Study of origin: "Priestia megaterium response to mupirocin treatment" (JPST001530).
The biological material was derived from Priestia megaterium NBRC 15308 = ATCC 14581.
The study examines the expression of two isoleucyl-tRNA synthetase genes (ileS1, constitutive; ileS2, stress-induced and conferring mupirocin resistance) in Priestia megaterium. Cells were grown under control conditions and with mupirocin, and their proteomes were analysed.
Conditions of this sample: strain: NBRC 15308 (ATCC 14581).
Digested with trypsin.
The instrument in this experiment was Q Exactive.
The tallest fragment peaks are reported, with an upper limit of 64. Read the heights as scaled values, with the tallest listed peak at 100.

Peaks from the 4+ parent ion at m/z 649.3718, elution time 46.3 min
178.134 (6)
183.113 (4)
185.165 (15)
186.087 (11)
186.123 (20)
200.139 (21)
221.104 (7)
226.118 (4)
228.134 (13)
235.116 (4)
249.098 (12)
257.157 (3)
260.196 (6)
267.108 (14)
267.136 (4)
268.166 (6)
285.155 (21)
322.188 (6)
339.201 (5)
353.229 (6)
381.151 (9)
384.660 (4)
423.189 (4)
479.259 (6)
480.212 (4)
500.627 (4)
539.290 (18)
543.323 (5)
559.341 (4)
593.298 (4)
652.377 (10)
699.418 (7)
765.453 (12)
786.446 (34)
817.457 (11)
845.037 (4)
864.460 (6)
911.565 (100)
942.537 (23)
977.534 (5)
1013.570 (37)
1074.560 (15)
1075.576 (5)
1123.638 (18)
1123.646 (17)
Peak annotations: y2 +IK (260.196) | y5 +GEI (559.341) | y8 +PVR (911.565) | y10 +PD (1123.646) | b4 (479.259) | b8 (817.457) | b11 +EAG (1074.560) | a2 (185.165) | internal AGV (228.134) | internal PAV (268.166) | internal PAVA (339.201) | internal PVR (353.229) | internal PVRGE (539.290) | internal PVRGEI (652.377)
Interpretation: LVEHPAVAEAGVIGKPDPVRGEIIK
Estimated confidence: 0.90
PTMs: none; Monoisotopic mass: 2593.4592 Da; Precursor error: -0.4 ppm; Share of listed intensity explained: 42%; Bond coverage: 7 of 24; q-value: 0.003; Source protein: acetate--CoA ligase (BG04_1802, A0A0B6AQG1); Position in protein: 475-499; Species: Priestia megaterium; Order not fixed by the main ion series: L1-H4, P5-A8, E9-G11, V12-K15, P16-D17, P18-R20, G21-I23, I24-K25